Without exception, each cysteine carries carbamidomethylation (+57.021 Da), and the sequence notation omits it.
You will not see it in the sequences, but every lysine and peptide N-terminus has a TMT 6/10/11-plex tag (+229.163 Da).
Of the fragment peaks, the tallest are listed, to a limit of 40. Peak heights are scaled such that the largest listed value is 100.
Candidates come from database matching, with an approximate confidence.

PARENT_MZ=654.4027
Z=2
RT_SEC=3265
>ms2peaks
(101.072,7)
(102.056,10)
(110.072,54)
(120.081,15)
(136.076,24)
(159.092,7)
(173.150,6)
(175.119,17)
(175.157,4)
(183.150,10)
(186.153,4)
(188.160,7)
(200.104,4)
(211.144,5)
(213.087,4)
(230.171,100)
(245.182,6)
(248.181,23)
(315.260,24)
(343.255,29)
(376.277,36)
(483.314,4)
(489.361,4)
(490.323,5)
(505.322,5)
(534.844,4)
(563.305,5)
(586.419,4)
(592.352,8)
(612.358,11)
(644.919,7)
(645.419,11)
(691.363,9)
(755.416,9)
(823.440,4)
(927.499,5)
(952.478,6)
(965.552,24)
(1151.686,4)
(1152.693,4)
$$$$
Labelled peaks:
- 376.277: y1
- 505.322: y2
- 592.352: y3
- 755.416: y4
- 965.552: y6
- 343.255: b1
- 315.260: a1
- 102.056: E immonium
- 136.076: Y immonium
- 230.171: whole tag
Rank 1: LPIYSEK, almost certain
Monoisotopic mass: 1306.7902 Da
Share of listed intensity explained: 51%
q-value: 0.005
Stretches of unproven order: P2-I3

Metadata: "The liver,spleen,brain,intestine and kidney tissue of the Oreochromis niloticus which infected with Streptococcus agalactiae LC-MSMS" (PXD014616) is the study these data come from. The sample was obtained from Oreochromis niloticus niloticus. Experimental condition: fraction: 5. Cleaved with trypsin. Acquired on Q Exactive with HCD.